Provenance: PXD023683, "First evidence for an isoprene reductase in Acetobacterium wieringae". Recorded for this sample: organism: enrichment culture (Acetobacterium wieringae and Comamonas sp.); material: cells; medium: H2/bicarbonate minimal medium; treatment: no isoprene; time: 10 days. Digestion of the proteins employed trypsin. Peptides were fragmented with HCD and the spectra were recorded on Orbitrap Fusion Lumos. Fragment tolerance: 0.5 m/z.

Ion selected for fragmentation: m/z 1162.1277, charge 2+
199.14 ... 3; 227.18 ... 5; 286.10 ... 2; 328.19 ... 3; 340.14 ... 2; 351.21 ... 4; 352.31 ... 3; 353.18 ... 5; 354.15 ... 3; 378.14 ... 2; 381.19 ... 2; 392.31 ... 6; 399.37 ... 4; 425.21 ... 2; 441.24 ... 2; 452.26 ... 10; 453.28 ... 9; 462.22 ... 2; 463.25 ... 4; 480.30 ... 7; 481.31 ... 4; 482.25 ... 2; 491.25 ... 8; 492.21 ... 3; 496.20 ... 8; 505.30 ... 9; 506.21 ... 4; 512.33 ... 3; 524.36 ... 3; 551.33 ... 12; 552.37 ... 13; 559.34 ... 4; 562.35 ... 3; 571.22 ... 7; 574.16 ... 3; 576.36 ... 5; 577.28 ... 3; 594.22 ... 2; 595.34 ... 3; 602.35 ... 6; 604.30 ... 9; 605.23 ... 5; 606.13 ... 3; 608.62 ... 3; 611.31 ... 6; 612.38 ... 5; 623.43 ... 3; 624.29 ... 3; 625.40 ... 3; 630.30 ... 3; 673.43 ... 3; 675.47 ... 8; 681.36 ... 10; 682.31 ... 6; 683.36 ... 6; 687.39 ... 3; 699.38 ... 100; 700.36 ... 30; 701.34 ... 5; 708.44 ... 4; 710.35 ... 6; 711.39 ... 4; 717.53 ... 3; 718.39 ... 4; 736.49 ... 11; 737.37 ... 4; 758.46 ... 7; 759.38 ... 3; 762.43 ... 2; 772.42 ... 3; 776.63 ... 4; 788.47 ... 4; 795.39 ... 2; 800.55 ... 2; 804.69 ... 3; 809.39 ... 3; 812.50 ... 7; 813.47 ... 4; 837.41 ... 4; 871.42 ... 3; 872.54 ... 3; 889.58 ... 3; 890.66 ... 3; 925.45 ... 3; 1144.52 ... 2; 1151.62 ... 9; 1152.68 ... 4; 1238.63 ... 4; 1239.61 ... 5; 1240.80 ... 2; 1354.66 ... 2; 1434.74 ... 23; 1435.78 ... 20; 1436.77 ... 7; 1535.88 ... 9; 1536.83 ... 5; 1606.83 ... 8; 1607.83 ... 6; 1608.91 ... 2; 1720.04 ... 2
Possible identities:
1) ILYDVLATPVSPELLPPDADGK - 0.99
Modifications: none | Elemental formula: C107H171N23O34 | Monoisotopic mass: 2322.2359 Da | Precursor mass error: +2.1 ppm | Intensity explained: 48% | Bond coverage: 11 of 21 | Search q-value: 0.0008 | Order not shown by the fragments: Y3-V5, P9-V10, P12-E13, P17-K22
Peak identities: 602.35 (y6+) | 699.38 (y7+) | 812.50 (y8+) | 925.45 (y9+) | 1151.62 (y11+) | 1238.63 (y12+) | 1434.74 (y14+) | 1535.88 (y15+) | 1606.83 (y16+) | 1720.04 (y17+) | 227.18 (b2+) | 604.30 (b5+) | 717.53 (b6+) | 788.47 (b7+) | 889.58 (b8+) | 681.36 (y7-H2O+) | 871.42 (b8-H2O+) | 199.14 (a2+) | 505.30 (y5+ or b4+) | 700.36 (y7+ 13C) | 813.47 (y8+ 13C) | 1152.68 (y11+ 13C) | 1435.78 (y14+ 13C) | 1536.83 (y15+ 13C) | 1607.83 (y16+ 13C)